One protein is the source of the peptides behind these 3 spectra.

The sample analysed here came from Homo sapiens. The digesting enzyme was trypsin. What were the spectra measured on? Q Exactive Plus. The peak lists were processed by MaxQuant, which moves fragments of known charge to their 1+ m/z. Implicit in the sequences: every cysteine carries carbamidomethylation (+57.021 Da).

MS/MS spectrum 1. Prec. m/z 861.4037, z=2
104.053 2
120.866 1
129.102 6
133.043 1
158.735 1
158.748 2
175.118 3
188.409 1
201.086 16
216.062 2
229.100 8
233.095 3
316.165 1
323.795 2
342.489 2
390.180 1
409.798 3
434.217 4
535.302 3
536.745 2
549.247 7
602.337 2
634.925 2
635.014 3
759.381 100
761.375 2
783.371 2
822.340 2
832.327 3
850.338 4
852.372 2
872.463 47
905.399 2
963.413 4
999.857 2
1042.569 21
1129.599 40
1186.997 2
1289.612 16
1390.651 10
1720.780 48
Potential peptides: {"AEMTCSGILPIDQMR": "secure, 99%"}
Fragment ions: imm. M (104.053); imm. C(cam) (133.043); y1+ (175.118); b2+ (201.086); internal MT (233.095); y3+ (434.217); y4+ (549.247); y6+ (759.381); b8-H2O+ (832.327); b8+ (850.338); y7+ (872.463); b9+ (963.413); y9+ (1042.569); y10+ (1129.599); y11+ (1289.612)

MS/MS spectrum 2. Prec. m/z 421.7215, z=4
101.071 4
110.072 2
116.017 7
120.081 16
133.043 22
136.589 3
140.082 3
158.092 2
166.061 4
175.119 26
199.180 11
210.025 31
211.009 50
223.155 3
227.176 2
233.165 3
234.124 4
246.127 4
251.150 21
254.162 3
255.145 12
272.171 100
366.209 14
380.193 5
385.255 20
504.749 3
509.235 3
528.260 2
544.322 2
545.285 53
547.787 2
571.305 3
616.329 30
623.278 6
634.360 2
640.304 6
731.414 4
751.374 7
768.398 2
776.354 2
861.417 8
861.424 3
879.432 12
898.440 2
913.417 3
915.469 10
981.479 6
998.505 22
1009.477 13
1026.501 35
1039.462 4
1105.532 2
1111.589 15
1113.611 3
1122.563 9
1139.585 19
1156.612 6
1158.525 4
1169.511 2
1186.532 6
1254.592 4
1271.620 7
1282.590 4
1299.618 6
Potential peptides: {"LHEENKQFLCIPR": "secure, 99%"}
Fragment ions: imm. Q (101.071); imm. H (110.072); imm. F (120.081); imm. C(cam) (133.043); y2++ (136.589); y1-NH3+ (158.092); y1+ (175.119); a2+ (223.155); b2+ (251.150); y2-H2O+ (254.162); y2-NH3+ (255.145); y2+ (272.171); b3+ (380.193); y3+ (385.255); b8-H2O++ (504.749); b4+ (509.235); y4-NH3+ (528.260); y4+ (545.285); b5+ (623.278); b6+ (751.374); b7-H2O+ (861.424); b7+ (879.432); a8+ (998.505); b8-NH3+ (1009.477); b8+ (1026.501); a9+ (1111.589); b9-NH3+ (1122.563); b9+ (1139.585); a10+ (1271.620); b10-NH3+ (1282.590); b10+ (1299.618)

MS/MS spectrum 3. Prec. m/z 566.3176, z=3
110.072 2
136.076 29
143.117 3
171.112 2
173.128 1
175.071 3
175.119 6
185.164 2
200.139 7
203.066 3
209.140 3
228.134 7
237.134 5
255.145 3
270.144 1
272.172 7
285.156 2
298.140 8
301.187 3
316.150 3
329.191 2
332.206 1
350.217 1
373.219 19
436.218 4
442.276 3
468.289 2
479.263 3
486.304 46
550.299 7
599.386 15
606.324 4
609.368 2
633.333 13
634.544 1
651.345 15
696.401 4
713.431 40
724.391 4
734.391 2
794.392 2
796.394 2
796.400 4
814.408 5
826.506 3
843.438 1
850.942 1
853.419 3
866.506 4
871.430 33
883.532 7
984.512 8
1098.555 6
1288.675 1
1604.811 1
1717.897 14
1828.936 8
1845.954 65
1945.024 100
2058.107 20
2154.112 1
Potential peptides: {"HVLEATYGINIITPR": "secure, 99%"}
Fragment ions: imm. H (110.072); imm. Y (136.076); internal GI-CO (143.117); internal GI (171.112); y1+ (175.119); internal IN-CO (200.139); a2+ (209.140); internal IN (228.134); b2+ (237.134); y2-NH3+ (255.145); y2+ (272.172); internal GIN (285.156); b3-H2O+ (332.206); b3+ (350.217); y3+ (373.219); b8++ (436.218); y8++ (442.276); y4-H2O+ (468.289); b4+ (479.263); y4+ (486.304); b5+ (550.299); y5+ (599.386); b11++ (606.324); b6-H2O+ (633.333); b6+ (651.345); y6-NH3+ (696.401); y6+ (713.431); b7-H2O+ (796.400); b7+ (814.408); y7+ (826.506); a8+ (843.438); b8-H2O+ (853.419); y8-NH3+ (866.506); b8+ (871.430); y8+ (883.532); b9+ (984.512); b10+ (1098.555)

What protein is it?
Large subunit GTPase 1 homolog (LSG1, Q9H089).

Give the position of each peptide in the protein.
LHEENKQFLCIPR (103-115), AEMTCSGILPIDQMR (451-465), HVLEATYGINIITPR (481-495).

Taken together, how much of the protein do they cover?
7% of the protein: 43 of 658 residues.